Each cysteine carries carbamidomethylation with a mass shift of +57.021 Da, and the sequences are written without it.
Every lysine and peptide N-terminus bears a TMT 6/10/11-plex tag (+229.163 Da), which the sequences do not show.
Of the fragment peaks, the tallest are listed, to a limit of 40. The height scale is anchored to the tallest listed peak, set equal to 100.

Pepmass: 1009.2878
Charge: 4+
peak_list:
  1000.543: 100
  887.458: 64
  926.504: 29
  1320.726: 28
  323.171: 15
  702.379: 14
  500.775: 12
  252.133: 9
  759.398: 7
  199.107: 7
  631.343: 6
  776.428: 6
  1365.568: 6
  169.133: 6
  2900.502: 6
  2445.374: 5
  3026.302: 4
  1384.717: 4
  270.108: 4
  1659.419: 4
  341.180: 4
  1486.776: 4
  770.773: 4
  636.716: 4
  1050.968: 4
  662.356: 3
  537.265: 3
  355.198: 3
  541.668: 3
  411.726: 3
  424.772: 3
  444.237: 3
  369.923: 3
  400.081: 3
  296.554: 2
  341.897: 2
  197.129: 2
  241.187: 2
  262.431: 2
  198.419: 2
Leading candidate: AMQAAGQIPATALLPTMTPDGLAVTPTPVPVVGSQM(ox)TR
Chance of being right: 60%
Competing matches: something else - 40%
Observed mass: 4033.122 Da
Interpreted peaks:
1000.543	b8
887.458	b7
926.504	y9-64
1320.726	y13-64
702.379	b5
759.398	b6
199.107	internal PT
631.343	b4
169.133	internal PV-28
1384.717	y13
270.108	internal PDG
341.180	internal PATA
197.129	internal PV

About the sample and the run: Sampled organism(s): Homo sapiens. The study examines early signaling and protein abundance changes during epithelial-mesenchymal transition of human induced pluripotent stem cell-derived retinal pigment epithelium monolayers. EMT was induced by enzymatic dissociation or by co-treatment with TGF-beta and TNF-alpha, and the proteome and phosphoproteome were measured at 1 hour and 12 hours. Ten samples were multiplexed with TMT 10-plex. Sample details: strain: hiPSC-derived retinal pigment epithelium (from IMR-90 fibroblast iPSCs); material: cells. Cleavage enzyme: trypsin. For these measurements the instrument was Q Exactive. Where isotope peaks gave a fragment's charge, it was converted to its singly charged m/z.